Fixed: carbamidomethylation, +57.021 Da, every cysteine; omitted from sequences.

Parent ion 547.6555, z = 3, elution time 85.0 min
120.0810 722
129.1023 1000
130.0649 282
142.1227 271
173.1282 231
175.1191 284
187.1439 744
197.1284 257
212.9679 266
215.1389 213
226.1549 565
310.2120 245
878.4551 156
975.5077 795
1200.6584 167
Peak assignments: {"y8": 975.5077, "a2": 187.1439, "imm(F)": 120.0810, "int(PK)": 226.1549, "y1": 175.1191, "b2-H2O": 197.1284, "b3-H2O": 310.2120, "b2": 215.1389, "y10": 1200.6584, "y7": 878.4551}
Top hit: LTILPKPPWFVSSR, probability 90%
Formula: C80H125N19O18 | Calculated monoisotopic mass: 1639.9450 Da | Mass error: -0.2 ppm | Neutral mass: 1639.945 Da | Residues the ladder does not order: L1-T2, P5-K6, P8-S13

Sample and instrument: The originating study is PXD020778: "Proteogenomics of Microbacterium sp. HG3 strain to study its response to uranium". Sample from Microbacterium sp. Digested with trypsin. Analysis was carried out on Q Exactive HF.